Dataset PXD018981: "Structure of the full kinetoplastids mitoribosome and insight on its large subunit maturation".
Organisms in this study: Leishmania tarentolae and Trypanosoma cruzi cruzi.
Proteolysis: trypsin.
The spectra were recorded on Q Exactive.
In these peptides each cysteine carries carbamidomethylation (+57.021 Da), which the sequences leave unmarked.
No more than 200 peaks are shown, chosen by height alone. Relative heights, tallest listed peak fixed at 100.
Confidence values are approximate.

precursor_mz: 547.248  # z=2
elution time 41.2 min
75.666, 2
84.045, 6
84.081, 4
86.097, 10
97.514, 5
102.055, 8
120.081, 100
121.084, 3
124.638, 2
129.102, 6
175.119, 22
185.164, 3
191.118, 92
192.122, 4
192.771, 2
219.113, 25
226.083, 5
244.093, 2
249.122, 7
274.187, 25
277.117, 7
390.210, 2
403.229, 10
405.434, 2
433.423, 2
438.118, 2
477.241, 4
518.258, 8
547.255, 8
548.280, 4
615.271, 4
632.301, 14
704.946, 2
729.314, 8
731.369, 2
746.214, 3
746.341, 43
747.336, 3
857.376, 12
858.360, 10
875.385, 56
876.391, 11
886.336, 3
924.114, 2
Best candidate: AFENNDEVR
ID confidence: high
Modified residues: none
Chemical formula: C45H68N14O18
Protein's organism: Trypanosoma cruzi
Neutral mass: 1092.481 Da
Residues the ladder does not order: A1-F2
Ions assigned: {"175.119": "y1", "274.187": "y2", "403.229": "y3", "518.258": "y4", "632.301": "y5", "746.341": "y6", "875.385": "y7", "219.113": "b2", "615.271": "y5-NH3", "729.314": "y6-NH3", "857.376": "y7-H2O", "858.360": "y7-NH3", "191.118": "a2", "226.083": "internal EN-H2O", "244.093": "internal EN", "249.122": "internal FE-CO", "277.117": "internal FE", "84.045": "imm E-H2O", "102.055": "imm E", "120.081": "imm F", "121.084": "imm F M+1", "192.122": "a2 M+1", "876.391": "y7 M+1"}